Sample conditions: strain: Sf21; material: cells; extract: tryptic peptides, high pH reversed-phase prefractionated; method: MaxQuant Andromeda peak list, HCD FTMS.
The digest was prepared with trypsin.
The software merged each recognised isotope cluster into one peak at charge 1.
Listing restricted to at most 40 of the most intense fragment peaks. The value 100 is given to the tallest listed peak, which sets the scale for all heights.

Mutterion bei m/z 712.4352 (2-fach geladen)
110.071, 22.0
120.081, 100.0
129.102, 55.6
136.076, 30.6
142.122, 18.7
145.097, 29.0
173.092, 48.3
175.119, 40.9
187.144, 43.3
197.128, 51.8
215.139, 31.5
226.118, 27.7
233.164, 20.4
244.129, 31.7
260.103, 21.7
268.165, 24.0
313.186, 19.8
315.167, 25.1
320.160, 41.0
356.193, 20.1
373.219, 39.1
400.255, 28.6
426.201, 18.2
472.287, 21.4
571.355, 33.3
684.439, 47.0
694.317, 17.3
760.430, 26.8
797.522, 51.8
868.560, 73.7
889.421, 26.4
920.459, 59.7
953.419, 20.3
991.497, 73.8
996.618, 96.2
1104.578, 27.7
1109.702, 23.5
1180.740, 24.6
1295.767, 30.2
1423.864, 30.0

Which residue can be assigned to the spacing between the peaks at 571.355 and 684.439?
Subtraction gives 113.084, which matches the residue mass of leucine or isoleucine (L/I) (113.084).

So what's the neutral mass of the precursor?
First m/z − 1.00728, then × 2: 1422.856 Da.

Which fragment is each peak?
175.119 (y_1 +R) | 373.219 (y_3 +PT) | 472.287 (y_4 +V) | 571.355 (y_5 +V) | 684.439 (y_6 +I) | 797.522 (y_7 +L) | 868.560 (y_8 +A) | 996.618 (y_9 +Q) | 1109.702 (y_10 +I) | 1180.740 (y_11 +A) | 1295.767 (y_12 +D) | 244.129 (b_2 +KD) | 315.167 (b_3 +A) | 356.193 (y_3-NH3) | 226.118 (b_2-H2O) | 1423.864 (prec) | 313.186 (internal-AIQ)

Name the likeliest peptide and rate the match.
KDAIQALIVVPTR
Certainty: near certain